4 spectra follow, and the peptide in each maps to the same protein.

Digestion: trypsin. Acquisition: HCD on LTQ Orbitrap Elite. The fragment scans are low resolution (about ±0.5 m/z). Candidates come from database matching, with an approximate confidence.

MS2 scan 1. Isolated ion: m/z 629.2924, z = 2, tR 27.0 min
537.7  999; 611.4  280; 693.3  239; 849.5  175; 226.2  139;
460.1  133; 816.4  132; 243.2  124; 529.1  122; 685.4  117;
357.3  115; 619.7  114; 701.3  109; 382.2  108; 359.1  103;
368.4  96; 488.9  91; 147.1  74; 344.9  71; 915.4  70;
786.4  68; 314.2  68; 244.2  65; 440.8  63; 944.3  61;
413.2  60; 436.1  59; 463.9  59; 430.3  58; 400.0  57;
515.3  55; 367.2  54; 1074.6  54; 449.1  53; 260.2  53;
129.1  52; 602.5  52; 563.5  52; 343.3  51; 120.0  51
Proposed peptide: [Gln->pyro-Glu]-QAMQDAGLTPDK (confidence 98%)
Peak labels:
y1-H2O: 129.1
y1: 147.1
b3: 314.2
y3: 359.1
y4: 460.1
a5: 529.1
b7: 685.4
y7: 701.3
y8: 816.4
y9: 944.3

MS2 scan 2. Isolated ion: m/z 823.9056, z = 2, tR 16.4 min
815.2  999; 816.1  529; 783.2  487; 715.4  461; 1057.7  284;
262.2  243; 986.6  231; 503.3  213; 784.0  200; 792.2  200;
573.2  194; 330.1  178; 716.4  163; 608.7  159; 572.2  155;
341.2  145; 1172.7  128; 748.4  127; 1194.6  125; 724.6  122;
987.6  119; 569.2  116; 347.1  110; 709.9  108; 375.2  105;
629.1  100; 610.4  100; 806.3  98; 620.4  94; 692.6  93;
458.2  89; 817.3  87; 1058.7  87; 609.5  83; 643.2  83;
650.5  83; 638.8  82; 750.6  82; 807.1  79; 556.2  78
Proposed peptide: QAM[Oxidation]QDAGLTPDKIDK (confidence 99%)
Peak labels:
y2: 262.2
b3-NH3: 330.1
b3: 347.1
y3: 375.2
b4-NH3: 458.2
y4: 503.3
b5-H2O: 572.2
b5-NH3: 573.2
b6-H2O: 643.2
y6: 715.4
y6 13C: 716.4
y13^2: 724.6
precursor-H2O^2: 815.2
y9: 986.6
y9 13C: 987.6
y10: 1057.7
y10 13C: 1058.7
y11: 1172.7

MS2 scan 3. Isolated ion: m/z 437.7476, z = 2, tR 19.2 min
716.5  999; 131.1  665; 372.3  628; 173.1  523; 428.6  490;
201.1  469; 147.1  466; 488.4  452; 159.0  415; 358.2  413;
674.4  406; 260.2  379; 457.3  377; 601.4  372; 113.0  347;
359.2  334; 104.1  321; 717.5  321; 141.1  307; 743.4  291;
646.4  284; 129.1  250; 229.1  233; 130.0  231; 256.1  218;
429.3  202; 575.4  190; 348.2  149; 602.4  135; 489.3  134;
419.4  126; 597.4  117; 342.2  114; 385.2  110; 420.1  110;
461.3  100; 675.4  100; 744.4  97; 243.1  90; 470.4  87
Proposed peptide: GTDIEVIK (confidence 99%)
Peak labels:
y1-H2O: 129.1
a2: 131.1
b2-H2O: 141.1
y1: 147.1
b2: 159.0
y2-NH3: 243.1
b3-H2O: 256.1
y2: 260.2
y3-NH3: 342.2
precursor-H2O^2: 428.6
y4-H2O: 470.4
y4: 488.4
y4 13C: 489.3
b6-H2O: 597.4
y5: 601.4
y5 13C: 602.4
y6: 716.5
y6 13C: 717.5

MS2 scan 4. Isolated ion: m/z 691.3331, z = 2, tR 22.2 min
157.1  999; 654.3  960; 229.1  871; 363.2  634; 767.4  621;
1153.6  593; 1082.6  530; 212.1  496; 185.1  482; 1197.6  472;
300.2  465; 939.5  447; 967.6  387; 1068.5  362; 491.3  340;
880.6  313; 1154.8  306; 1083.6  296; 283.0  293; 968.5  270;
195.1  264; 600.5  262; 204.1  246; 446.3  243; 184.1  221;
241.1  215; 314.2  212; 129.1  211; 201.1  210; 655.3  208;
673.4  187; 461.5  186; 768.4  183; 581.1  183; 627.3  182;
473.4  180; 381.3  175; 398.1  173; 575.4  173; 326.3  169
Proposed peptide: NNADSLIYQSEK (confidence 99%)
Peak labels:
y1-H2O: 129.1
a2: 201.1
b2-NH3: 212.1
b2: 229.1
b3-NH3: 283.0
b3: 300.2
y3: 363.2
b4-NH3: 398.1
y4-H2O: 473.4
y4: 491.3
y5: 654.3
y5 13C: 655.3
y6: 767.4
y6 13C: 768.4
y7: 880.6
y8: 967.6
y8 13C: 968.5
y9: 1082.6
y9 13C: 1083.6
y10: 1153.6
y10 13C: 1154.8

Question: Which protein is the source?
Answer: Chaperone protein DnaK (dnaK, B8I305, Ruminiclostridium cellulolyticum).

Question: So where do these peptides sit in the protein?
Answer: QAMQDAGLTPDK (293-304), QAMQDAGLTPDKIDK (293-307), NNADSLIYQSEK (508-519), GTDIEVIK (549-556).

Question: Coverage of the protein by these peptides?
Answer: 35/616 residues (6%).